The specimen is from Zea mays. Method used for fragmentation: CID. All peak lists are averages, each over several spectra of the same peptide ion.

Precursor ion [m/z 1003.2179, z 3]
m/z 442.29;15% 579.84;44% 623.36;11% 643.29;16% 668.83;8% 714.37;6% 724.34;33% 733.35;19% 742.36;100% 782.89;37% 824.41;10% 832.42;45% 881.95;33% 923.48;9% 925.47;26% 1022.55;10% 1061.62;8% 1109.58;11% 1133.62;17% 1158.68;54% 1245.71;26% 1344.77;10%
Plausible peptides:
#1 TLNEGQVPPSDVVEVVVSPPYVFLPVVK | probable, 90%
Molecular formula: C141H223N31O41
Explained intensity: 56%
Source protein: Triosephosphate isomerase, cytosolic (P12863)
Organism: Zea mays
Order not fixed by the main ion series: T1-Q6, P8-V16, P20-L24, P25-K28
Ion assignments: 442.29 (y4), 1061.62 (y9), 1158.68 (y10), 579.84 (y10(2+)), 1245.71 (y11), 623.36 (y11(2+)), 1344.77 (y12), 1133.62 (y21(2+)), 643.29 (b6), 742.36 (b7), 714.37 (a7)